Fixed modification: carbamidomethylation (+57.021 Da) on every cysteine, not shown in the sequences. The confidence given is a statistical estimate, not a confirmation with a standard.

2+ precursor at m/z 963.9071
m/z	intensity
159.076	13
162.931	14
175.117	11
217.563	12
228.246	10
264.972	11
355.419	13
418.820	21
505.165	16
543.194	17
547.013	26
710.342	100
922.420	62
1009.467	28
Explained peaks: y1 +R at 175.117, y6 at 710.342, y8 +PD at 922.420, b2 +SA at 159.076
Match: SAADGCLENSPDTAEFSR
Chance of being right: 0.90
PTMs: only the fixed ones
Elemental formula: C77H119N23O33S
Precursor error: -3.4 ppm
Intensity explained: 53%
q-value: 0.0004
Precursor neutral mass: 1925.800 Da
Stretches of unproven order: S1-A2, A3-S10, P11-D12, T13-S17

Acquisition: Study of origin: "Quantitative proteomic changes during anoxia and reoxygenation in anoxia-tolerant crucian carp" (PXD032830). Experimental condition: organism: Carassius carassius. The sample was digested using trypsin. Acquisition instrument: Q Exactive.